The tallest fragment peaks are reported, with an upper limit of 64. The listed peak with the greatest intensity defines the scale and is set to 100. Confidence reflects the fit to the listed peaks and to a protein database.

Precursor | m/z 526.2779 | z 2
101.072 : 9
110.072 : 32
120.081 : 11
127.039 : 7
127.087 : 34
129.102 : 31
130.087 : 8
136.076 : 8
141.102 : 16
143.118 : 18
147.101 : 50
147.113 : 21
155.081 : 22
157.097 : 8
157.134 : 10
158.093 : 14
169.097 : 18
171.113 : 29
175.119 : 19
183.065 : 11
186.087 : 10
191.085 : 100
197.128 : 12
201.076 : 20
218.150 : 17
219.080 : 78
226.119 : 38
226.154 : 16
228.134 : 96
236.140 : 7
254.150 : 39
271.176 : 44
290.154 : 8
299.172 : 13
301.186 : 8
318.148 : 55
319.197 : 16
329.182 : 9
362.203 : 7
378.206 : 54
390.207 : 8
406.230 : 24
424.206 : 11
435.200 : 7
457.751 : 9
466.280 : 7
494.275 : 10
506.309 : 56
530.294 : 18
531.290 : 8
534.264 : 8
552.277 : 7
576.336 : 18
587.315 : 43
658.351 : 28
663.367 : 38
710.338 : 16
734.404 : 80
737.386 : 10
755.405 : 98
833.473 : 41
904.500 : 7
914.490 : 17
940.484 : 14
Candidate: M[Oxidation]AVASGLSTAK
How sure: high
Also possible: none in contention
PTMs: oxidation on M1 | Formula: C43H78N12O16S | Precursor mass error: +3.1 ppm | Bond coverage: 8 of 10 | Observed mass: 1050.541 Da
Fragment annotation: 129.102 (y(1)-H2O), 130.087 (y(1)-NH3), 147.113 (y(1)), 155.081 (b(2)-CH4SO), 191.085 (a(2)), 218.150 (y(2)), 219.080 (b(2)), 254.150 (b(3)-CH4SO), 290.154 (a(3)), 301.186 (y(3)-H2O), 318.148 (b(3)), 319.197 (y(3)), 329.182 (AVAS internal), 406.230 (y(4)), 494.275 (p-CH4SO++), 576.336 (y(6)), 663.367 (y(7)), 734.404 (y(8)), 833.473 (y(9))

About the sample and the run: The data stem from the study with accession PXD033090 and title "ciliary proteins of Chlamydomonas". In terms of species, the sample is from Chlamydomonas reinhardtii. enzyme=trypsin. Instrument used: Q Exactive HF. Fragmentation used: HCD.